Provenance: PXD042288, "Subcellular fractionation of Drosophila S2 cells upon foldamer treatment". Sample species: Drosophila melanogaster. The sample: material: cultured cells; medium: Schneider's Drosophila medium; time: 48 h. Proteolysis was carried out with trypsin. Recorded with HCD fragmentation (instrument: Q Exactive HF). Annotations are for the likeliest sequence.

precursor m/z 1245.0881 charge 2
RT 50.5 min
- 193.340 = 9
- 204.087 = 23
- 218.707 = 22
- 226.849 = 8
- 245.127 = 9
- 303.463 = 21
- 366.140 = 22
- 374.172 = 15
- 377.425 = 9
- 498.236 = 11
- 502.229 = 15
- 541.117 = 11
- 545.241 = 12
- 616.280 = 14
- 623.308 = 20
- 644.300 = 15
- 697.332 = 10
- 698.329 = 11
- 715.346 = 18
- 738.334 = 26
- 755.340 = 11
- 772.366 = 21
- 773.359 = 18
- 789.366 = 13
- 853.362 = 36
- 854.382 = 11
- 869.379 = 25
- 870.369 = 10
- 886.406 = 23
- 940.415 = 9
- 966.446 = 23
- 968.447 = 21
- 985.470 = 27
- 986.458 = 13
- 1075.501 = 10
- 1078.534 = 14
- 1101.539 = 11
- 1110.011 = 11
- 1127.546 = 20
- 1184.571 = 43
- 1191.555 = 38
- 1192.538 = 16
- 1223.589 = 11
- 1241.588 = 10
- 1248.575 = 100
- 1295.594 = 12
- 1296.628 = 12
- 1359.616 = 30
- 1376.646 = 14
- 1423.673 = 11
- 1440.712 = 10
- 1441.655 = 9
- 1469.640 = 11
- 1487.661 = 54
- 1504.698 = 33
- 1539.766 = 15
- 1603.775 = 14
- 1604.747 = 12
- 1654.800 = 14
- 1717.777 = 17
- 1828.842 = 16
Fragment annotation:
623.308,y5
738.334,y6
853.362,y7
966.446,y8
1191.555,y10
1248.575,y11
1376.646,y12
1504.698,y13
1603.775,y14
1110.011,y19^2+
644.300,b6
772.366,b7
886.406,b8
985.470,b9
1241.588,b11
789.366,y7-64
616.280,y11-17^2+
1359.616,y12-17
1487.661,y13-17
1539.766,y14-64
1828.842,y16-17
498.236,b5-17
755.340,b7-17
869.379,b8-17
968.447,b9-17
1223.589,b11-18
245.127,PF internal
374.172,PFE internal
502.229,PFEQ internal
715.346,PFEQNV internal
Assignment: VGNPFEQNVQQGPQIDDDM[+15.9949]LTK (prob. 99%)
Molecular formula: C105H165N29O39S; Monoisotopic mass: 2488.1540 Da; Mass error: +3.1 ppm; Share of listed intensity explained: 61%; Bonds covered: 12 of 21; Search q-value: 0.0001; Precursor neutral mass: 2488.162 Da